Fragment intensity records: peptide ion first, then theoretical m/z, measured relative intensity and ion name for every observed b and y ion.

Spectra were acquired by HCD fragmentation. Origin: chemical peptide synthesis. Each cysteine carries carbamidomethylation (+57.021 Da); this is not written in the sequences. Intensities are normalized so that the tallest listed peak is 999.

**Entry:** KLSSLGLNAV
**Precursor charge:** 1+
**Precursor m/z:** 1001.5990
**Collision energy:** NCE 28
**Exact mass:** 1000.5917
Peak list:
(242.186 36) "b(2)"
(303.166 63) "y(3)"
(329.218 64) "b(3)"
(416.250 82) "y(4)"
(473.272 35) "y(5)"
(529.334 482) "b(5)"
(586.356 347) "y(6)"
(673.388 97) "y(7)"
(699.440 999) "b(7)"
(760.420 128) "y(8)"
(813.483 560) "b(8)"
(873.504 57) "y(9)"
(884.520 953) "b(9)"

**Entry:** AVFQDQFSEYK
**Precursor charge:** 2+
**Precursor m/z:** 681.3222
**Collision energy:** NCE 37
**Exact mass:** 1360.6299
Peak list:
(147.113 347) "y(1)"
(171.113 543) "b(2)"
(310.176 999) "y(2)"
(318.181 57) "b(3)"
(439.219 195) "y(3)"
(446.240 10) "b(4)"
(526.251 718) "y(4)"
(673.319 481) "y(5)"
(801.378 250) "y(6)"
(916.405 687) "y(7)"
(1044.463 170) "y(8)"
(1191.532 207) "y(9)"

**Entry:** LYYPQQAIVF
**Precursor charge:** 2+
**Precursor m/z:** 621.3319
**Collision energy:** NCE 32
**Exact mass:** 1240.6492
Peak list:
(166.086 999) "y(1)"
(265.155 534) "y(2)"
(277.155 287) "b(2)"
(665.329 194) "b(5)"
(793.388 184) "b(6)"
(864.425 603) "b(7)"
(977.509 212) "b(8)"

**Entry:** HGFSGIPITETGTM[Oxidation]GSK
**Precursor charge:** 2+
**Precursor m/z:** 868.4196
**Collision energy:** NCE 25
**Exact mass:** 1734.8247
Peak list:
(147.113 20) "y(1)"
(195.088 234) "b(2)"
(291.166 37) "y(3)"
(342.156 119) "b(3)"
(429.188 51) "b(4)"
(438.202 14) "y(4)"
(486.210 70) "b(5)"
(569.276 26) "y(11)++"
(596.271 25) "y(6)"
(599.294 888) "b(6)"
(599.299 888) "b(12)++"
(697.319 55) "y(7)"
(771.379 11) "y(15)++"
(799.890 33) "y(16)++"
(809.430 75) "b(8)"
(826.361 29) "y(8)"
(910.478 20) "b(9)"
(927.409 89) "y(9)"
(1039.521 44) "b(10)"
(1040.493 16) "y(10)"
(1137.546 999) "y(11)"
(1140.568 23) "b(11)"
(1250.630 26) "y(12)"
(1298.638 12) "b(13)"
(1307.651 60) "y(13)"
(1394.683 103) "y(14)"
(1445.673 15) "b(14)"
(1541.752 123) "y(15)"
(1589.726 14) "b(16)"
(1598.773 61) "y(16)"

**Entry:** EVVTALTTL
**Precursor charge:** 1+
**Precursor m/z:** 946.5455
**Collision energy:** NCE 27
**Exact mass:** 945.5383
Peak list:
(229.118 318) "b(2)"
(233.150 156) "y(2)"
(328.187 237) "b(3)"
(334.197 105) "y(3)"
(429.234 275) "b(4)"
(500.271 999) "b(5)"
(613.356 864) "b(6)"
(619.366 107) "y(6)"
(714.403 360) "b(7)"

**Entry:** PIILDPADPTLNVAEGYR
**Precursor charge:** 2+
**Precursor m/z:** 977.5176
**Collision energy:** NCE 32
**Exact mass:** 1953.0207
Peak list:
(175.119 35) "y(1)"
(211.144 999) "b(2)"
(324.228 757) "b(3)"
(338.182 8) "y(2)"
(395.204 109) "y(3)"
(437.312 156) "b(4)"
(524.246 33) "y(4)"
(552.339 604) "b(5)"
(560.293 25) "y(10)++"
(595.283 73) "y(5)"
(617.807 9) "y(11)++"
(649.392 10) "b(6)"
(694.352 31) "y(6)"
(701.852 100) "y(13)++"
(720.429 29) "b(7)"
(759.365 13) "y(14)++"
(808.395 75) "y(7)"
(835.456 88) "b(8)"
(872.449 4) "y(16)++"
(921.479 27) "y(8)"
(1022.527 16) "y(9)"
(1119.579 789) "y(10)"
(1234.606 90) "y(11)"
(1260.683 3) "b(12)"
(1305.643 46) "y(12)"
(1402.696 671) "y(13)"
(1517.723 123) "y(14)"
(1630.807 58) "y(15)"
(1743.891 13) "y(16)"